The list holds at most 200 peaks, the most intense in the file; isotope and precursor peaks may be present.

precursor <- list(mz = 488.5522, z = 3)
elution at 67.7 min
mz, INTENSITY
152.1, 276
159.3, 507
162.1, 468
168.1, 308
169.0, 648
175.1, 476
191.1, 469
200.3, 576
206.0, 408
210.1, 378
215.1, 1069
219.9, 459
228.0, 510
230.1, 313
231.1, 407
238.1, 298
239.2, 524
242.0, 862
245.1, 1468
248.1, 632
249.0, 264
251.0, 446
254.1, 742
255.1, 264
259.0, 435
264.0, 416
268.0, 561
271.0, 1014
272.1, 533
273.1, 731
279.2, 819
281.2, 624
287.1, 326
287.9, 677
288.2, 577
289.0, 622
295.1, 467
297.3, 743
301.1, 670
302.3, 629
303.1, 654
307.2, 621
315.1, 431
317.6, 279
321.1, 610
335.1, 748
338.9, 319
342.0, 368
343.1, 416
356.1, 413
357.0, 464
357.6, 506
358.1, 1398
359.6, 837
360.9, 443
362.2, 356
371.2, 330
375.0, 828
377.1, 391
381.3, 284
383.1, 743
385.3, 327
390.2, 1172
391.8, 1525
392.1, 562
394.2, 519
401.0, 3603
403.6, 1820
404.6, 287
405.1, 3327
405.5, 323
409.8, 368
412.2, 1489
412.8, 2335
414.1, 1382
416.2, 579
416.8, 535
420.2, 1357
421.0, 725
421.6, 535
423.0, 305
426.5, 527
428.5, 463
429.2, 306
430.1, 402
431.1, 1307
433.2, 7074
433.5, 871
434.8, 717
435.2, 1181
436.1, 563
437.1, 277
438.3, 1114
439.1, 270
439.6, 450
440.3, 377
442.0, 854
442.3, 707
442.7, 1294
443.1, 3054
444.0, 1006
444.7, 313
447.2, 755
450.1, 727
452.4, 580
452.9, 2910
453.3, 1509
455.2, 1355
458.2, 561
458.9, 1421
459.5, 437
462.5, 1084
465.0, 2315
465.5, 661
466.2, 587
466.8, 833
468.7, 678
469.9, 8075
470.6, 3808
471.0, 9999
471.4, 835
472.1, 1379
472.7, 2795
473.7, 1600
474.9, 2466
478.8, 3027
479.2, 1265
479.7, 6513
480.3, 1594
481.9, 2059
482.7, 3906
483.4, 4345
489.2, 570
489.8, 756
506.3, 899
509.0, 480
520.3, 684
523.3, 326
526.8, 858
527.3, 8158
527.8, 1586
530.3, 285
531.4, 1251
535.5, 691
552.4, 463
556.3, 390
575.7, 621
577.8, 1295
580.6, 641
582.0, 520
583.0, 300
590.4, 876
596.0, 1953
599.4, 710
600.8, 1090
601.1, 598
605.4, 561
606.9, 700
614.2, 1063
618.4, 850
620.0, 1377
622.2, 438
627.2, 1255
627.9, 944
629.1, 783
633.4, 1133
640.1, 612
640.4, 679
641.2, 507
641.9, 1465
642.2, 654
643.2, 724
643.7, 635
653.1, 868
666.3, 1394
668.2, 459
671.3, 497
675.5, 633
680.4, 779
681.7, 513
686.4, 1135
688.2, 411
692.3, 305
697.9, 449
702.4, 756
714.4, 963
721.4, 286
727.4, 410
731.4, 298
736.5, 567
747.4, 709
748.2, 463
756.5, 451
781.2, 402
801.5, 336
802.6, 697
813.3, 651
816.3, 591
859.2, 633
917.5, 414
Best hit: no peptide assigned

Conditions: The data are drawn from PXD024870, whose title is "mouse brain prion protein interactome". Sampled organism(s): Mus musculus. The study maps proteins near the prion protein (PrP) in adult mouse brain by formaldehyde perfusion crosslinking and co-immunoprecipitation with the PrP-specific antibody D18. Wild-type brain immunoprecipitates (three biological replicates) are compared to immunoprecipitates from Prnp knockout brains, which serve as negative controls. The sample: material: brain; genotype: wild type; treatment: formaldehyde perfusion crosslinking; extract: PrP co-immunoprecipitate (D18 antibody). The proteins were cleaved with trypsin. For these measurements the instrument was Orbitrap Fusion ETD and fragmentation was done by CID. MS2 resolution: low (0.5 m/z tolerance).